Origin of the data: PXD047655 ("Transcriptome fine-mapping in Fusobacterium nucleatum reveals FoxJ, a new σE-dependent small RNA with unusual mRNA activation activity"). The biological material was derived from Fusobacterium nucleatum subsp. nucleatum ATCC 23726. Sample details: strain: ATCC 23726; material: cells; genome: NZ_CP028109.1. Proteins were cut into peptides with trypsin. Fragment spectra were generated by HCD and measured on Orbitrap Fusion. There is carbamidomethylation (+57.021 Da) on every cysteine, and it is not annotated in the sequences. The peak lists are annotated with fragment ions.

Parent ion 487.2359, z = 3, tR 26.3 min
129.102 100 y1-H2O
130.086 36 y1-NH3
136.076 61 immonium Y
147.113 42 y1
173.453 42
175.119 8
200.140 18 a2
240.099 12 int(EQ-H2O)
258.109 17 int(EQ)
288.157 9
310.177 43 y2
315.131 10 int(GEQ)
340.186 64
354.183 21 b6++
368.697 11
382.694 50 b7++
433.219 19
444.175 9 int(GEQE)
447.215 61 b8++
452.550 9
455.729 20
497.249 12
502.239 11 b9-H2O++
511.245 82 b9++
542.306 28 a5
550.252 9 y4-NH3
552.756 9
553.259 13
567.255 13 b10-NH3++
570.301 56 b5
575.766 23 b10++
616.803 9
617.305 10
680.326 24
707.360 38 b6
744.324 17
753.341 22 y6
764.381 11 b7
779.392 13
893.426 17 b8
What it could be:
* NIRGEHGEQEYK (99%)
Share of listed intensity explained: 73%
Bond coverage: 7 of 11
Source protein: TonB-dependent receptor (HMPREF0397_1561, D5REC6)
Position in protein: 397-408
Protein's organism: Fusobacterium nucleatum
Observed mass: 1458.686 Da
Order not shown by the fragments: N1-E5